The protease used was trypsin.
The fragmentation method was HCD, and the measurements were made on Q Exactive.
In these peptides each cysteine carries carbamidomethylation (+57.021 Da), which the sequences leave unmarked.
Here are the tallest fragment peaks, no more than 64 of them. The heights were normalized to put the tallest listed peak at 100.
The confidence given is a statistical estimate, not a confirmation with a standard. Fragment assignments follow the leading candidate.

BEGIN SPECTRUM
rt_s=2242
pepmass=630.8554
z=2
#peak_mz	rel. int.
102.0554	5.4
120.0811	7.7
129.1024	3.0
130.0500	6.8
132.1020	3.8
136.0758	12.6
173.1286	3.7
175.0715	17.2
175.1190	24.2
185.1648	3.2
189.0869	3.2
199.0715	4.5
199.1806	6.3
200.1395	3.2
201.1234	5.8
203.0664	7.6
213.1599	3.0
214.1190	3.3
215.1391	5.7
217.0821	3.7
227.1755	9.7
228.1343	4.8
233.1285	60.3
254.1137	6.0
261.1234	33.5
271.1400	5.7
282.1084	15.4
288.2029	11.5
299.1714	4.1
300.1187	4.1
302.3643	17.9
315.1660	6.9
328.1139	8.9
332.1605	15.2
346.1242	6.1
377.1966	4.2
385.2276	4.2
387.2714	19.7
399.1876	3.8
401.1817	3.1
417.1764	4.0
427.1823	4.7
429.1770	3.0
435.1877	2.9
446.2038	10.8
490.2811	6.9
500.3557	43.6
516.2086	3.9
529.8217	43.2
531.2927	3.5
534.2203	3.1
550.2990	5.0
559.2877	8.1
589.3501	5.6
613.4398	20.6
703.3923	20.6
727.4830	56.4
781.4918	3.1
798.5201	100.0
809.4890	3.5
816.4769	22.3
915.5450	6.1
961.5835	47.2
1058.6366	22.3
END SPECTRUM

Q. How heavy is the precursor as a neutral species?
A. 1259.696 Da, the result of (m/z minus 1.00728) times 2.

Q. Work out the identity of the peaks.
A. imm(Y) at 136.0758; a2 at 175.0715; y1 at 175.1190; internal IV-CO at 185.1648; internal II-CO at 199.1806; internal NI-CO at 200.1395; b2 at 203.0664; internal IV at 213.1599; internal II at 227.1755; internal NI at 228.1343; internal PY-CO at 233.1285; internal PY at 261.1234; b3-H2O at 282.1084; y2 at 288.2029; internal ANI at 299.1714; b3 at 300.1187; internal PYA at 332.1605; y3 at 387.2714; internal PYAN at 446.2038; y4 at 500.3557; b5-H2O at 516.2086; y9++ at 529.8217; b5 at 534.2203; internal PYANI at 559.2877; y5 at 613.4398; y6 at 727.4830; y7-NH3 at 781.4918; y7 at 798.5201; y8 at 961.5835; y9 at 1058.6366

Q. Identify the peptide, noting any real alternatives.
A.
1. DSPYANIIVIR - fairly high

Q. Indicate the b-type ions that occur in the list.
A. b2, b3 and b5.

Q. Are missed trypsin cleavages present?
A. The peptide contains none.

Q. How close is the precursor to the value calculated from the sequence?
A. Using the theoretical m/z of 630.8510, one obtains an error of +7.0 ppm.

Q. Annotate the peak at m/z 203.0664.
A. m/z 203.0664: b2, the first 2 residues (DS), charge 1+.